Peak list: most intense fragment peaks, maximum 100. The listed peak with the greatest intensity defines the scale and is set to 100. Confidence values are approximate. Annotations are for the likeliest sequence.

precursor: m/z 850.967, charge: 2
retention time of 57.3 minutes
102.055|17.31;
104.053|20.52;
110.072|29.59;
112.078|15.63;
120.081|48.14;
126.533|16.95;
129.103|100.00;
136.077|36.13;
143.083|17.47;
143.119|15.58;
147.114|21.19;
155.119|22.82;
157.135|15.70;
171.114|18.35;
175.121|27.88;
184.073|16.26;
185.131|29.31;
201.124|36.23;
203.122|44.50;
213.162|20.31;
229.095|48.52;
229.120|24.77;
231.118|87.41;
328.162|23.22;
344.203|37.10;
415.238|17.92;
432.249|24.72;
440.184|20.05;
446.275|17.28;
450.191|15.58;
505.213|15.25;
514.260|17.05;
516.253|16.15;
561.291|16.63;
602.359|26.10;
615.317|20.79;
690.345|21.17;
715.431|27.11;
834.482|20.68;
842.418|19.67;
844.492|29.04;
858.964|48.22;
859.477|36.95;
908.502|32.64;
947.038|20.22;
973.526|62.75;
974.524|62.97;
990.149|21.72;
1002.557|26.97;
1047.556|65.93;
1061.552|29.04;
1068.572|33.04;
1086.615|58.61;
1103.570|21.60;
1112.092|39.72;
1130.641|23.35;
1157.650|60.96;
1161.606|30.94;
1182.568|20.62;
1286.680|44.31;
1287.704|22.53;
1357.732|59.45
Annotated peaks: y1 = 147.114; y4 = 432.249; y6 = 602.359; y8 = 844.492; y9 = 973.526; y10 = 1086.615; y11 = 1157.650; y12 = 1286.680; y13 = 1357.732; b2 = 231.118; b3 = 344.203; b4 = 415.238; b6 = 615.317; y1-H2O = 129.103; y2-NH3 = 201.124; a2 = 203.122; imm(E) = 102.055; imm(M) = 104.053; y9 isotope = 974.524
Peptide call: VMLAEALEEIAVDVAK (firm, 99%)
Share of listed intensity explained: 43%
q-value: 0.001
Protein match: Archaeal histone B (HMmB, Q6LXK3)
Residues: 27-42
Taxon: Methanococcus maripaludis
Measured neutral mass: 1699.919 Da

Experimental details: Species listed for the study: Nitratidesulfovibrio vulgaris str. Hildenborough and Methanococcus maripaludis S2. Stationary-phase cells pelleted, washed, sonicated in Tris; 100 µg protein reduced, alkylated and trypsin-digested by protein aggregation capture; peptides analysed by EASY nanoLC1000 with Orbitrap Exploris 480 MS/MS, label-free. Sample conditions: material: whole cells; medium: CCMA medium, anaerobic, 37 °C; time: stationary phase. Protein cleavage by trypsin. Precursors were fragmented using HCD; instrument: Orbitrap Exploris 480.